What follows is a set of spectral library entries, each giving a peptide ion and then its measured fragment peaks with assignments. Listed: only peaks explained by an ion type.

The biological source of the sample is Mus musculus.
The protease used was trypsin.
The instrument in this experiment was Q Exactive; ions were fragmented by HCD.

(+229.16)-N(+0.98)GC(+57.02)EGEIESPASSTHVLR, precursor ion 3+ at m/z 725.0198
1296.697 = 8% y12
1184.608 = 7% y11 M+1
1183.612 = 6% y11
1054.566 = 16% y10
990.441 = 9% b7
967.532 = 42% y9
877.356 = 100% b6
870.479 = 25% y8
849.360 = 18% a6
799.443 = 32% y7
748.313 = 30% b5
712.409 = 10% y6
691.292 = 37% b4
663.297 = 7% a4
625.378 = 9% y5
562.250 = 25% b3
534.254 = 7% a3
524.330 = 10% y4
484.271 = 9% y9++
402.219 = 11% b2
387.271 = 9% y3
345.197 = 47% b1
288.203 = 10% y2
256.129 = 8% internal SPA
243.134 = 12% internal EI
230.170 = 89% whole tag
215.139 = 8% internal EI-CO
187.072 = 25% internal EG
185.092 = 9% internal SP
175.119 = 21% y1
169.097 = 14% internal PA
157.097 = 9% internal SP-CO
141.102 = 17% internal PA-CO
110.072 = 10% imm. H
102.055 = 26% imm. E
Assignment confidence: 0.99

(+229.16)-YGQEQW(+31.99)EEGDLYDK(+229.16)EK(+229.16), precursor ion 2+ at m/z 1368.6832
1483.633 = 15% b10
1425.793 = 8% y8
1360.172 = 3% precursor-NH3++
1253.748 = 10% y6
1182.514 = 4% b7
1053.484 = 9% b6
1025.490 = 2% a6
978.604 = 3% y4 M+1
977.599 = 2% y4
862.576 = 47% y3
835.414 = 10% b5
707.357 = 20% b4
679.362 = 12% a4
578.315 = 16% b3
550.320 = 10% a3
505.319 = 9% y2
487.309 = 8% y2-H2O
450.256 = 15% b2
422.262 = 2% a2
393.233 = 25% b1
376.276 = 24% y1
365.239 = 15% a1
230.170 = 100% whole tag
Assignment confidence: 0.90

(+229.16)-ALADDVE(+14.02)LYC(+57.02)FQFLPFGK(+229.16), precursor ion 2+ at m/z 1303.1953
1393.685 = 2% b10
1233.659 = 4% b9
1212.698 = 2% y8
1205.661 = 2% a9
1070.595 = 13% b8
1048.603 = 2% y7-NH3
1042.598 = 3% a8
957.510 = 34% b7
937.571 = 5% y6
929.516 = 2% a7
814.451 = 32% b6
790.503 = 13% y5
786.457 = 3% a6
715.383 = 70% b5
697.372 = 2% b5-H2O
677.419 = 100% y4
659.409 = 4% y4-H2O
600.356 = 38% b4
580.366 = 9% y3
485.329 = 13% b3
457.333 = 3% a3
436.165 = 6% internal C(+57.02)FQ
433.298 = 34% y2
423.203 = 2% internal FQF
414.292 = 30% b2
386.297 = 9% a2
376.276 = 16% y1
358.161 = 2% internal DVE(+14.02)
324.101 = 3% internal YC(+57.02)
308.107 = 3% internal C(+57.02)F
301.208 = 49% b1
280.112 = 5% internal C(+57.02)F-CO
276.134 = 4% internal FQ
273.213 = 19% a1
230.170 = 82% whole tag
211.144 = 2% internal LP
136.076 = 8% imm. Y
133.043 = 2% imm. C(cam)
120.081 = 14% imm. F
Assignment confidence: 0.90

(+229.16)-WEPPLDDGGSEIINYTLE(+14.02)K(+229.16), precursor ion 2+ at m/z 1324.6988
1566.853 = 2% y12
1236.746 = 2% y8
1123.659 = 3% y7
1082.533 = 2% b7
1052.550 = 3% y17++
1010.571 = 7% y6
967.510 = 3% b6
896.528 = 6% y5
852.484 = 2% b5
733.467 = 7% y4
642.347 = 5% b3
632.418 = 10% y3
545.293 = 52% b2
538.252 = 5% internal PPLDD
519.335 = 14% y2
517.298 = 24% a2
441.199 = 4% internal PLDD
423.224 = 8% internal PPLD
416.250 = 35% b1
388.255 = 17% a1
376.276 = 25% y1
326.171 = 7% internal PLD
308.197 = 3% internal PPL
230.170 = 100% whole tag
228.134 = 2% internal IN
211.144 = 2% internal PL
183.149 = 4% internal PL-CO
136.076 = 2% imm. Y
Assignment confidence: 0.90

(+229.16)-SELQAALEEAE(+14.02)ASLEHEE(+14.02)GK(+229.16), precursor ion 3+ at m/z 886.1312
1272.673 = 13% b10 M+1
1271.672 = 11% b10
1242.652 = 7% y9
1200.629 = 13% b9
1171.616 = 11% y8
1084.586 = 5% y7
1071.590 = 17% b8
971.501 = 20% y6
953.488 = 10% y6-H2O
942.546 = 38% b7
842.458 = 46% y5
829.462 = 100% b6
801.466 = 5% a6
758.425 = 49% b5
705.398 = 58% y4
687.388 = 64% b4
659.393 = 7% a4
576.356 = 83% y3
559.329 = 25% b3
558.346 = 7% y3-H2O
531.335 = 6% a3
446.245 = 36% b2
433.298 = 60% y2
421.732 = 26% y5++
418.250 = 8% a2
376.276 = 30% y1
372.177 = 12% internal LEE
344.198 = 24% y4-H2O++
330.130 = 8% internal EEA
317.202 = 11% b1
312.119 = 6% internal EEA-H2O
289.208 = 5% a1
267.109 = 25% internal EH
259.093 = 19% internal EE
249.098 = 23% internal EH-H2O
243.134 = 24% internal EL
241.082 = 11% internal EE-H2O
239.114 = 6% internal EH-CO
230.171 = 56% whole tag
215.139 = 7% internal EL-CO
215.103 = 8% internal AE(+14.02)
185.129 = 5% internal AL
157.134 = 6% internal AL-CO
110.072 = 54% imm. H
102.056 = 6% imm. E
Assignment confidence: 0.90

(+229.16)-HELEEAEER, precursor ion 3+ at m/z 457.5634
762.327 = 10% y6
744.316 = 7% y6-H2O
738.399 = 5% b4
633.284 = 18% y5
615.274 = 9% y5-H2O
609.356 = 14% b3
504.242 = 27% y4
496.272 = 82% b2
468.278 = 11% a2
433.205 = 10% y3
415.195 = 6% y3-H2O
369.703 = 5% b4++
367.229 = 100% b1
339.235 = 25% a1
305.182 = 10% b3++
304.162 = 48% y2
287.136 = 8% y2-NH3
259.092 = 6% internal EE
248.640 = 27% b2++
243.134 = 6% internal EL
241.082 = 11% internal EE-H2O
230.170 = 52% whole tag
215.139 = 11% internal EL-CO
201.087 = 9% internal EA
184.118 = 17% b1++
183.077 = 4% internal EA-H2O
175.119 = 59% y1
173.092 = 5% internal EA-CO
158.093 = 16% y1-NH3
112.088 = 6% imm. R-NH3
102.056 = 64% imm. E
Assignment confidence: 0.99